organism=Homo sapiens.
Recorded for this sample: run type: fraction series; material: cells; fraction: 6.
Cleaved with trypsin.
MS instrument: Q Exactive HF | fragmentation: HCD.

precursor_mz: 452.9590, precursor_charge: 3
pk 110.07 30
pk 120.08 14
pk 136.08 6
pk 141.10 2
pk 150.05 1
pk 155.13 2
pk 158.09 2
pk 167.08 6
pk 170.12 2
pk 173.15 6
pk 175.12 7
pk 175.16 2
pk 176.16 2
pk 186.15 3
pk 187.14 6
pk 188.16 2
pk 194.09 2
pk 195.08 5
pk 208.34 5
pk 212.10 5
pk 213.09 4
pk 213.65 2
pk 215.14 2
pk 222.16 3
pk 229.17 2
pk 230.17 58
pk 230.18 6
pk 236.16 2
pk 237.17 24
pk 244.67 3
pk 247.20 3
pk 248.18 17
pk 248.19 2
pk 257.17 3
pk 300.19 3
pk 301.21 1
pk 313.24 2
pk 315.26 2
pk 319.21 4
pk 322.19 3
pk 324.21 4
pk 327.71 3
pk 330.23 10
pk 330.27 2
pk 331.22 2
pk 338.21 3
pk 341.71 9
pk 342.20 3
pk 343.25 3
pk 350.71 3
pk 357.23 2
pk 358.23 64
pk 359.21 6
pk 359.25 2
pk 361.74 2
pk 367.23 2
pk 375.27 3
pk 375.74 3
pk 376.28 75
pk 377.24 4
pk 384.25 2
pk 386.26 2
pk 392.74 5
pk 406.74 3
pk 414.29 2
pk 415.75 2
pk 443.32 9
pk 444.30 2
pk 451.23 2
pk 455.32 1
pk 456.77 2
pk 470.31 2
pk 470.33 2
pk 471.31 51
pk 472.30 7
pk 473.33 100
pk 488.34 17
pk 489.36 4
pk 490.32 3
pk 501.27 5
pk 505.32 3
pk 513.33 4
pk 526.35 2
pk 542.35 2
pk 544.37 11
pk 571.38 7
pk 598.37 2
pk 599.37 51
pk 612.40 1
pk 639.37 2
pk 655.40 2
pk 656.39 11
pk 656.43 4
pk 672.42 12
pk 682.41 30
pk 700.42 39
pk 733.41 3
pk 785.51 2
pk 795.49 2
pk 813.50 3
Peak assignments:
* 376.28 = y1 +K[TMT6plex]
* 473.33 = y2 +P
* 237.17 = y2++
* 544.37 = y3 +A
* 358.23 = b1 +[TMT6plex]-Q
* 471.31 = b2 +L
* 599.37 = b3 +Q
* 700.42 = b4 +T
* 813.50 = b5 +L
* 359.25 = y1-NH3
* 455.32 = y2-H2O
* 526.35 = y3-H2O
* 682.41 = b4-H2O
* 795.49 = b5-H2O
* 330.23 = a1
* 443.32 = a2
* 571.38 = a3
* 672.42 = a4
* 785.51 = a5
* 187.14 = internal TL-CO
* 215.14 = internal TL
* 230.17 = cleaved tag
Top candidate: [TMT6plex]-QLQTLAPK[TMT6plex], very high
Molecular formula: C56[13C]8H111N13[15N]2O16; Monoisotopic mass: 1355.8542 Da; Mass error: +0.7 ppm; Share of listed intensity explained: 64%; Bond coverage: 7 of 7; Taxon: Homo sapiens; Residues whose order the peaks leave open: none